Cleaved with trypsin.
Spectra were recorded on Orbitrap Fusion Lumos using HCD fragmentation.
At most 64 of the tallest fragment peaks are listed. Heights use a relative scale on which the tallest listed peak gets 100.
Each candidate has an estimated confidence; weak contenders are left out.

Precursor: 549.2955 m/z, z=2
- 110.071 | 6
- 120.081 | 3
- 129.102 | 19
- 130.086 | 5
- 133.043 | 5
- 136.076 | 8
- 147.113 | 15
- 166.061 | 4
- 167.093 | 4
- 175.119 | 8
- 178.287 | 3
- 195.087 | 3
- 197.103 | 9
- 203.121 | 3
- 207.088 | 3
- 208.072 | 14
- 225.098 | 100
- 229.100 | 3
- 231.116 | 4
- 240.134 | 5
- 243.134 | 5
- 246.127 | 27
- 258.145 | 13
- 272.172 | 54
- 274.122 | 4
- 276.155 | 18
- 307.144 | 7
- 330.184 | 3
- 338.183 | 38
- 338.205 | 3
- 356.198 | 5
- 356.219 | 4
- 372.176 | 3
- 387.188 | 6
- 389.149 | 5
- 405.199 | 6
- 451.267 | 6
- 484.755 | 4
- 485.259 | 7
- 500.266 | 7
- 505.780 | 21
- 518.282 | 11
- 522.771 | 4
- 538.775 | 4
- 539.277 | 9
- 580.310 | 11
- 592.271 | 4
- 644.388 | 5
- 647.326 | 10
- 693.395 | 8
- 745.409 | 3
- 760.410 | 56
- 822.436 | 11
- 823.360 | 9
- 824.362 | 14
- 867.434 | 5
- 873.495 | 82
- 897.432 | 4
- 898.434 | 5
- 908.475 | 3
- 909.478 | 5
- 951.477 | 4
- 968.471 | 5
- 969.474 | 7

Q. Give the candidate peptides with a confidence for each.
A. SHILELEEK (99%)

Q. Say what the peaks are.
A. y1 +K (147.11), y2 +E (276.16), y3 +E (405.20), y4 +L (518.28), y5 +E (647.33), y6 +L (760.41), y7 +I (873.50), y8^2 +H (505.78), b2 +SH (225.10), b3 +I (338.18), b4 +L (451.27), b5 +E (580.31), b6 +L (693.40), b7 +E (822.44), b8 +E (951.48), y1-H2O (129.10), y1-NH3 (130.09), y2-H2O (258.15), y3-H2O (387.19), y4-H2O (500.27), b2-H2O (207.09), a2 (197.10), internal LE (243.13), internal ILE-H2O (338.21), internal ILE (356.22), internal ELE (372.18), internal LELE (485.26), immonium H (110.07)